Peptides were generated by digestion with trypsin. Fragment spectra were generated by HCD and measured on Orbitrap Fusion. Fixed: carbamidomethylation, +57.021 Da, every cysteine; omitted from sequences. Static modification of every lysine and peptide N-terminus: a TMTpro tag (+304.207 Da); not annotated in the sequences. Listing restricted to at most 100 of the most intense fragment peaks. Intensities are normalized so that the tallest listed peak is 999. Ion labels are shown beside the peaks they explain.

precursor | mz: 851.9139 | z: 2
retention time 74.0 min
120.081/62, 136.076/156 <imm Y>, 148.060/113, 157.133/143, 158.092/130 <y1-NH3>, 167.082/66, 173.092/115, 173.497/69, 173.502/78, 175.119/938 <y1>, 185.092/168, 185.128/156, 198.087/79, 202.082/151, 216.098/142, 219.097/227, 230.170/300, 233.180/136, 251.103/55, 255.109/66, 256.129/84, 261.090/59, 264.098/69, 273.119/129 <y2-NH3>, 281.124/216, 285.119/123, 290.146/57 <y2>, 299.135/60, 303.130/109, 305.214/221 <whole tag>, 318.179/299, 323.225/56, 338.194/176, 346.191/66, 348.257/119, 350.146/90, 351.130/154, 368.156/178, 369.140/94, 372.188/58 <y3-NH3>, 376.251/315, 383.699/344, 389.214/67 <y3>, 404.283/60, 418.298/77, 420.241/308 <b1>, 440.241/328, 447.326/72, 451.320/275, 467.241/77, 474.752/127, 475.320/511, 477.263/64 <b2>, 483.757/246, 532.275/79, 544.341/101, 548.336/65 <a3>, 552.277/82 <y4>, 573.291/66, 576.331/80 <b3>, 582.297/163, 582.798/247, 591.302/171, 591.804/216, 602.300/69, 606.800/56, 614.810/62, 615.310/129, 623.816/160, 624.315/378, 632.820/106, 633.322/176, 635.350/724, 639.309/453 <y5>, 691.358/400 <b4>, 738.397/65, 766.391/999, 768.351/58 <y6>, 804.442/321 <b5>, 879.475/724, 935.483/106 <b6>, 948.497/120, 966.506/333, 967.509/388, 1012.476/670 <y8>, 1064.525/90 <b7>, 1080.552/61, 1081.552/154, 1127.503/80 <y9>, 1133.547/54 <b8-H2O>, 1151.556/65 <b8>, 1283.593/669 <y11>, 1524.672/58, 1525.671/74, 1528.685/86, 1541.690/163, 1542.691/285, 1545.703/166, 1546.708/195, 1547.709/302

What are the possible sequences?
DGVDLMESYVDR
Certainty: secure
Could also be: -

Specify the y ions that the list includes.
y1, y2, y3, y4, y5, y6, y8, y9 and y11.